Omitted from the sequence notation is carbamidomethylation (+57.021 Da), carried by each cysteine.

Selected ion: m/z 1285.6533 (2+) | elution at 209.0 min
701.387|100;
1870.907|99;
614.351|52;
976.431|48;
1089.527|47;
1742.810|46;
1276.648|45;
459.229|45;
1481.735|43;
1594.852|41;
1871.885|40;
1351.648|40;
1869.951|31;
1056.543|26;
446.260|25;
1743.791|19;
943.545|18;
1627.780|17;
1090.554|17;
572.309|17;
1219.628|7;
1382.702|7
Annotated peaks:
446.260: y4
614.351: y6 +PA
701.387: y7 +S
976.431: y9 +CD
1089.527: y10 +I
1351.648: y12 +YV
1627.780: y14 +FE
1742.810: y15 +D
1870.907: y16 +K
1056.543: y18++ +LK
459.229: b4
572.309: b5 +L
943.545: b8 +KKD
1219.628: b10 +FE
1382.702: b11 +Y
1594.852: b13 +VI
1276.648: p-H2O++
Assignment: VLMDLKKDFEYVICDSPAGIEK
Estimated confidence: 99%
Alternative assignments: n/a
PTMs: only the fixed ones
Formula: C115H184N26O36S2
Calculated monoisotopic mass: 2569.2808 Da
Error: +4.4 ppm
Share of listed intensity explained: 82%
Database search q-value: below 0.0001
Source protein: Septum site-determining protein MinD (minD, Q88M42)
Protein's organism: Pseudomonas putida

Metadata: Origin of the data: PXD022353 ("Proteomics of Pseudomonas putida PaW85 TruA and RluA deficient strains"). The sample was obtained from Pseudomonas putida KT2440. Sample conditions: strain: PaW85 (KT2440 isogenic); material: whole cells; genotype: truA deletion; medium: M9 glucose + casamino acids; time: mid-log phase. Digestion enzyme: trypsin. Source instrument: LTQ Orbitrap XL.